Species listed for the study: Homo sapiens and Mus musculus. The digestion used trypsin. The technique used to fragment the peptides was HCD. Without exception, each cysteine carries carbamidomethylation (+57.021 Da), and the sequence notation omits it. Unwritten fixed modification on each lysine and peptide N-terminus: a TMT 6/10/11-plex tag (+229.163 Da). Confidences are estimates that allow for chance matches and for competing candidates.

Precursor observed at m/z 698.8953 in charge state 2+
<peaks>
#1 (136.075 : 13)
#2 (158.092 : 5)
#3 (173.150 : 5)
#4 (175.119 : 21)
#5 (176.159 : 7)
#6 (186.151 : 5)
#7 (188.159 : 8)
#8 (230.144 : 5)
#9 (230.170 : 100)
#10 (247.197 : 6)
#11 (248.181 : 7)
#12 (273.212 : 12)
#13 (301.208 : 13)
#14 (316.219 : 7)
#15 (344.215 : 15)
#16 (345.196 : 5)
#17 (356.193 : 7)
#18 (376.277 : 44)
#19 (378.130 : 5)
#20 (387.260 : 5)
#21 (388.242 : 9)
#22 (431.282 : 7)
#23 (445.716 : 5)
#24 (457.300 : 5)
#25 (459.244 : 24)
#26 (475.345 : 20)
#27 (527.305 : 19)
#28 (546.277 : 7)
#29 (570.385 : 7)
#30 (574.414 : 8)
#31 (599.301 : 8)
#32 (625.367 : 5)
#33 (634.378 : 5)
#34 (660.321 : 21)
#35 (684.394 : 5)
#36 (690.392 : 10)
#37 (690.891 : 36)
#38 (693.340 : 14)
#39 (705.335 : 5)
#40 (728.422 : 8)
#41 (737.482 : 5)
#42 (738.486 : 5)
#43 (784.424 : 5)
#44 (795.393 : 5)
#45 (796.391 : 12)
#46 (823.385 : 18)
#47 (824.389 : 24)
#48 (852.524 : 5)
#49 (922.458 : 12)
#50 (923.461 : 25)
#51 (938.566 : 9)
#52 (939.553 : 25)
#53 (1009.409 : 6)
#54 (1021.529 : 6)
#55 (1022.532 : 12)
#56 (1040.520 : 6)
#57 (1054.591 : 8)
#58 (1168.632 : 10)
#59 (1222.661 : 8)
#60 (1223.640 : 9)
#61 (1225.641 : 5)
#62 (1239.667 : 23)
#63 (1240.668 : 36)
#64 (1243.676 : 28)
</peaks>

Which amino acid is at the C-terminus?
K, lysine.

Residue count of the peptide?
8 amino acid residues.

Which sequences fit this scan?
NDSNYVVK
Est. probability: 99%
Also possible: -

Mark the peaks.
376.277 = y1+, 475.345 = y2+, 574.414 = y3+, 737.482 = y4+, 938.566 = y6+, 527.305 = y7++, 344.215 = b1+, 459.244 = b2+, 546.277 = b3+, 660.321 = b4+, 823.385 = b5+, 922.458 = b6+, 1021.529 = b7+, 316.219 = a1+, 795.393 = a5+, 690.392 = parent-NH3++, 136.075 = immonium Y, 230.170 = cleaved tag

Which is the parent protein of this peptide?
Mast/stem cell growth factor receptor Kit (KIT, P10721, Homo sapiens), residues 819 to 826 (not unique: other genes encoding it, 2).

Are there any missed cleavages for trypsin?
Zero.

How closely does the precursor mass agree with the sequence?
Theory gives m/z 698.8955; the error is then -0.2 ppm.

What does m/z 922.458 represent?
mz=922.458; ion=b6+; description=the first 6 residues (NDSNYV), charge 1+